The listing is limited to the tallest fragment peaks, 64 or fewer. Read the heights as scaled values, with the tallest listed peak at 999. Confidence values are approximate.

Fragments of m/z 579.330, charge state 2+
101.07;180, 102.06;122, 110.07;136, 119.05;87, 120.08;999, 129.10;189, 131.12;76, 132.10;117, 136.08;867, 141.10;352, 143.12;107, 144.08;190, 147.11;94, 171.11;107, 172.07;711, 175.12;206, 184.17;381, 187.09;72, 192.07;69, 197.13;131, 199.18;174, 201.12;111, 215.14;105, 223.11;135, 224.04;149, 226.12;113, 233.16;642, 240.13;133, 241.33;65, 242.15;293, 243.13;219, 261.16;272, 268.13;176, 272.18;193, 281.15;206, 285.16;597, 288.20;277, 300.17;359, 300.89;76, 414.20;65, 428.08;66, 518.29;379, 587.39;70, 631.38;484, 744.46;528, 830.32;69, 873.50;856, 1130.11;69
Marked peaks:
- y1+ +R, 175.12
- y2+ +L, 288.20
- y4+ +TE, 518.29
- y5+ +L, 631.38
- y6+ +L, 744.46
- y7+ +E, 873.50
- b2+ +NG, 172.07
- b3+ +L, 285.16
- b4+ +E, 414.20
- b3-NH3+, 268.13
- a2+, 144.08
- E immonium, 102.06
Peptide matches:
* NGLELLTELR [99%]
PTMs: none | Monoisotopic mass: 1156.6452 Da | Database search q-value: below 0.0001 | Protein: Transcriptional regulatory protein MalR (malR, O05251) | Residues: 61-70 | Measured neutral mass: 1156.645 Da | Residues whose order the peaks leave open: N1-G2, T7-E8

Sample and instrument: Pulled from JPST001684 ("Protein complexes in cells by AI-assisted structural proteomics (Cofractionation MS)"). Sample organism: Bacillus subtilis subsp. subtilis str. 168. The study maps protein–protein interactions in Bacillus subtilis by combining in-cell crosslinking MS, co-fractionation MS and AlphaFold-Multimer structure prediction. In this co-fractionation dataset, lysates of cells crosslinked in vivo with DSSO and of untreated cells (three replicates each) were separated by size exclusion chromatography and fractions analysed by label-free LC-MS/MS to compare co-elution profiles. The sample: strain: 168. Proteins were proteolysed with trypsin. Instrument for these spectra: Q Exactive.